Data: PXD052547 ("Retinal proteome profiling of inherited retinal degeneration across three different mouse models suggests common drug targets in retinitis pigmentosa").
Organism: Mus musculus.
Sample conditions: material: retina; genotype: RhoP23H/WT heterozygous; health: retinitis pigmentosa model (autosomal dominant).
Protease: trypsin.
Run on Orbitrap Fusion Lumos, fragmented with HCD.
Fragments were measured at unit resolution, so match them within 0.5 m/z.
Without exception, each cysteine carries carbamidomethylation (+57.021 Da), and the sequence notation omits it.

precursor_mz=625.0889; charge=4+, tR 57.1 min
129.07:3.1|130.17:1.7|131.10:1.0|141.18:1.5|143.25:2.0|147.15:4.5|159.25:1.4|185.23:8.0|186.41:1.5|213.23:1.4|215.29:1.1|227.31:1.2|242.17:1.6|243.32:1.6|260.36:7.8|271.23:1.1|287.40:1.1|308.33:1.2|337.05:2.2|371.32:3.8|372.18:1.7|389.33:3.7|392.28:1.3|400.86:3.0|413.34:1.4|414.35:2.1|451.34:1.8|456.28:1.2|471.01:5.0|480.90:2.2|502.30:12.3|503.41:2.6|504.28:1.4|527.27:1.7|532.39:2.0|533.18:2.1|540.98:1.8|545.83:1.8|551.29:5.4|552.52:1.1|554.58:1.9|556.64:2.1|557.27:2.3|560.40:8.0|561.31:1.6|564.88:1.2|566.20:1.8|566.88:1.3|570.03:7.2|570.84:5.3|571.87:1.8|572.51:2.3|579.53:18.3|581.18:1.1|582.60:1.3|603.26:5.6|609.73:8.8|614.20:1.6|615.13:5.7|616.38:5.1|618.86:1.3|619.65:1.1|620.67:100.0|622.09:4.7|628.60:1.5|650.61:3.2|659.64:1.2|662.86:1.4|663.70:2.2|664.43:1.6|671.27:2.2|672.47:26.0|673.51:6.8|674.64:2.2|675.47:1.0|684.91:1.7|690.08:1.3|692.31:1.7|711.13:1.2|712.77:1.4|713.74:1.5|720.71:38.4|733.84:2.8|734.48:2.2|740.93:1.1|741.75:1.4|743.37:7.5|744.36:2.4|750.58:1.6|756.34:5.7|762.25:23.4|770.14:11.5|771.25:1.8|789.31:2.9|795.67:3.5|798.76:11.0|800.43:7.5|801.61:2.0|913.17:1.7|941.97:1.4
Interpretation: IVSRPEELREDDVGTGAGLLEIK as its M+1 isotope (prob. 0.85)
Chemical formula: C107H182N30O38
Calculated monoisotopic mass: 2495.3231 Da
Bond coverage: 11 of 22
Source protein: T-complex protein 1 subunit gamma (Cct3, P80318)
Residues: 331-353
Residues whose order the peaks leave open: I1-V2, S3-D12, G18-L19
Fragment ions:
- y1-18, 129.07
- y1, 147.15
- a2, 185.23
- y2, 260.36
- y3, 389.33
- y4, 502.30
- y4+i, 503.41
- b16-18(3+), 579.53
- parent-18(4+), 620.67
- y6, 672.47
- y6+i, 673.51
- b12(2+), 720.71
- y7, 743.37
- y7+i, 744.36
- y21(3+), 762.25
- b13(2+), 770.14
- b14(2+), 798.76
- y8, 800.43
- y8+i, 801.61